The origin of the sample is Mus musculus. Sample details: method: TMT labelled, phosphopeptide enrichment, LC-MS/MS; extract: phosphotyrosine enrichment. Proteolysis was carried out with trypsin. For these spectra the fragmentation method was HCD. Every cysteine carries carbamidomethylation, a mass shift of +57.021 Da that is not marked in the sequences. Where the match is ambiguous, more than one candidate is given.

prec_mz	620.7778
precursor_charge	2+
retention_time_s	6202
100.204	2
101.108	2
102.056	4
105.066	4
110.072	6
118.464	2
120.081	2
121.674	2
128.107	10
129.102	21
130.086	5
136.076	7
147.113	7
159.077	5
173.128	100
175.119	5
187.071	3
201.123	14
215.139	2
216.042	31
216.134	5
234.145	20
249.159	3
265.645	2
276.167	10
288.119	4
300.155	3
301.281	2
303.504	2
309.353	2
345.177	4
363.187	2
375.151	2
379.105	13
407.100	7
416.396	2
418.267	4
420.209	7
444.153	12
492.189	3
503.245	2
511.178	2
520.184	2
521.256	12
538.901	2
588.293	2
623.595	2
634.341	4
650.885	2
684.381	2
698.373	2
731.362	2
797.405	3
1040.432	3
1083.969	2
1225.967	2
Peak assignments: 147.11 is y_1, 234.15 is y_2, 363.19 is y_3, 420.21 is y_4, 521.26 is y_5, 634.34 is y_6, 797.41 is y_7, 1040.43 is y_8, 201.12 is b_2, 444.15 is b_3, 129.10 is y_1-H2O, 130.09 is y_1-NH3, 216.13 is y_2-H2O, 345.18 is y_3-H2O, 503.25 is y_5-H2O, 173.13 is a_2, 159.08 is int(TG), 187.07 is int(GE), 215.14 is int(IT), 288.12 is int(TGE), 375.15 is int(TGES), 379.11 is int(Y[Phospho]Y-CO), 407.10 is int(Y[Phospho]Y), 520.18 is int(IY[Phospho]Y), 101.11 is Imm-K, 102.06 is Imm-E, 136.08 is Imm-Y, 216.04 is Imm-Y(ph)
What it could be:
- SIY[Phospho]YITGESK (confidence 0.99)
PTMs: phosphorylation on Y3
Theoretical neutral mass: 1239.5424 Da
Precursor mass error: -1.1 ppm
Cleavages seen: 8 of 9
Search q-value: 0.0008
From protein: Heat shock protein HSP 90-beta (Hsp90ab1, P11499)
Protein positions: 482-491
Protein's organism: Mus musculus